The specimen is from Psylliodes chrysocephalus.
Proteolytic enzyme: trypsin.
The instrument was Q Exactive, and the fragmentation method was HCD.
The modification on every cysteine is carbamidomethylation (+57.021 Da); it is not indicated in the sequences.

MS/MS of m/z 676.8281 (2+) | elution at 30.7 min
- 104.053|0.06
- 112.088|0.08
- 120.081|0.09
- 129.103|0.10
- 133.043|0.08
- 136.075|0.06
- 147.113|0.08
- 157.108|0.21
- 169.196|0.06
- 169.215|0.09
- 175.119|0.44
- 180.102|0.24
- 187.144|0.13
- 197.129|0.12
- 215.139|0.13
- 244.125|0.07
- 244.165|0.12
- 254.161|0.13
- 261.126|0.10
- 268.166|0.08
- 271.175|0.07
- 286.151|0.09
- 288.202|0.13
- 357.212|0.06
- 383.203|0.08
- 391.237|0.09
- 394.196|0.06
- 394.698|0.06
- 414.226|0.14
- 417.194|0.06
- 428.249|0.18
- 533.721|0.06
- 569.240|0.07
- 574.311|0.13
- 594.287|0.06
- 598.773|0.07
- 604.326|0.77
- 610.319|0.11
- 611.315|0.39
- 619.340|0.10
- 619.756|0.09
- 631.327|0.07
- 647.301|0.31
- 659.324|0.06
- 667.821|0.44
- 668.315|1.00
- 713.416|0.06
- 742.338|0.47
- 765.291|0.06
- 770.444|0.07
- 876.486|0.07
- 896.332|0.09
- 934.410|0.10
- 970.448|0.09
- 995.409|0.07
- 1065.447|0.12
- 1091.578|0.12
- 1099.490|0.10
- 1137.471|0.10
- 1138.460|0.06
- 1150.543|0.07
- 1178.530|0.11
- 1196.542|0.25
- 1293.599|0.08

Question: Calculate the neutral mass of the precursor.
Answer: A neutral mass of 1351.642 Da follows from (m/z − 1.00728) × 2.

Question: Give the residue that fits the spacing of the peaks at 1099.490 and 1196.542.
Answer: The step is 97.052; proline (P) has residue mass 97.053 and matches it.

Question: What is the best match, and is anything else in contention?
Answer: RPEIDYCMLR - 99%

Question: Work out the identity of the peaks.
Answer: 668.315 (precursor-NH3^2+) | 742.338 (y5) | 175.119 (y1) | 667.821 (precursor-H2O^2+) | 611.315 (b5) | 1196.542 (y9) | 157.108 (y1-H2O) | 254.161 (b2) | 288.202 (y2) | 1065.447 (b8) | 1178.530 (b9) | 1099.490 (y8) | 934.410 (b7) | 970.448 (y7) | 133.043 (C(cam) immonium) | 383.203 (b3) | 112.088 (R-NH3 immonium) | 271.175 (y2-NH3) | 1150.543 (a9) | 598.773 (y9^2+) | 104.053 (M immonium) | 136.075 (Y immonium) | 594.287 (b5-NH3)

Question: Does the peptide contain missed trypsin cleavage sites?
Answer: No site was missed.

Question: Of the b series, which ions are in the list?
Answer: b2, b3, b5, b7, b8 and b9.

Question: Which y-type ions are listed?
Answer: y1, y2, y5, y7, y8 and y9.